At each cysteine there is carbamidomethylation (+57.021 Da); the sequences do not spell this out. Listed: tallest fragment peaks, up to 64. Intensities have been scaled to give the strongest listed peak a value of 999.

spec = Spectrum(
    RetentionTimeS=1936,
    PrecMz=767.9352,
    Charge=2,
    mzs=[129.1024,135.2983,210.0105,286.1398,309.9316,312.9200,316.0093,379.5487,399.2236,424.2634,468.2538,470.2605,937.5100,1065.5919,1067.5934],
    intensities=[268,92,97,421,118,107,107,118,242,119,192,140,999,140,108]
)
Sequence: GQ[+0.9840]VLAKPGTITPHSK - 85%
Chemical formula: C68H115N19O21
Precursor error: +2.8 ppm
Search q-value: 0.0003
Species: Bacillus atrophaeus
Measured neutral mass: 1533.856 Da
Stretches of unproven order: G1-V3, P7-T11, P12-K15
Peak identities: 129.1024 = y1-H2O | 286.1398 = b3 | 399.2236 = b4 | 468.2538 = y4 | 470.2605 = b5 | 937.5100 = y9

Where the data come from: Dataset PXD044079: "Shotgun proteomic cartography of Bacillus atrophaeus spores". Species: Bacillus atrophaeus ATCC 9372. Sample conditions: strain: ATCC 9372; material: spores; extract: SDS-PAGE single band, trypsin digest. Enzyme: trypsin. MS used: Q Exactive HF.